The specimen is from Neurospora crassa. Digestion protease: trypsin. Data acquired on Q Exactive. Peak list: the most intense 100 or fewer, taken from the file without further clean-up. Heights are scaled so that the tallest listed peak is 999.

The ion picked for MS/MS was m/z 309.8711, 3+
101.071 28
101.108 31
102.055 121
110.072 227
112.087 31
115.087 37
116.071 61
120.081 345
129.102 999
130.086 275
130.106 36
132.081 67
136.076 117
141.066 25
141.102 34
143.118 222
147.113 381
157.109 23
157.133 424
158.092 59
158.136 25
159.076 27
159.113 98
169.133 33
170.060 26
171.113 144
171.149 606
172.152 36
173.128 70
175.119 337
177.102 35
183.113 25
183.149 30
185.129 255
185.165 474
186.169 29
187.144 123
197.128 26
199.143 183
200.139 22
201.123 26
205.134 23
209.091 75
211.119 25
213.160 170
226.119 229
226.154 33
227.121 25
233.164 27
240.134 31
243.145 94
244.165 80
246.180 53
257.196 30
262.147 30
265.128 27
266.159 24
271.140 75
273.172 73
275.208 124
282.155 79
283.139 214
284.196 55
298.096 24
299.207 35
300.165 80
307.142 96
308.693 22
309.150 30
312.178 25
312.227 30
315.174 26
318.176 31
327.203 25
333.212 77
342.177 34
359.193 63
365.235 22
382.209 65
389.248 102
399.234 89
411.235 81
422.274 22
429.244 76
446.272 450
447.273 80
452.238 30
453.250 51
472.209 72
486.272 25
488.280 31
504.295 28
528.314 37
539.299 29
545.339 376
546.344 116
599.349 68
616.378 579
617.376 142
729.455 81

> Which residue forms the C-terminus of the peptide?
Lysine (K)

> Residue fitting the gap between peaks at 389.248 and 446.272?
Delta = 57.024; match: glycine (G) (residue mass 57.021).

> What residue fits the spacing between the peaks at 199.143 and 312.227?
It works out to 113.084, which fits leucine or isoleucine (L/I) (residue mass 113.084).

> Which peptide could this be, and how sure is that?
VVLAVGNKK
Match probability: 99%

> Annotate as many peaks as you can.
- immonium K, 101.11
- y1-H2O, 129.10
- y1-NH3, 130.09
- y1-H2O iso1, 130.11
- y1, 147.11
- a2, 171.15
- a2 iso1, 172.15
- b2, 199.14
- y2-H2O, 257.20
- int(VGN), 271.14
- y5++, 273.17
- y2, 275.21
- int(VLA), 284.20
- int(GNK), 300.17
- b3, 312.23
- int(AVGN), 342.18
- y7++, 365.24
- y3, 389.25
- int(VGNK), 399.23
- y4-NH3, 429.24
- y4, 446.27
- y4 iso1, 447.27
- y5-NH3, 528.31
- y5, 545.34
- y5 iso1, 546.34
- y6-NH3, 599.35
- y6, 616.38
- y6 iso1, 617.38
- y7, 729.46

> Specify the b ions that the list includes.
b2 and b3.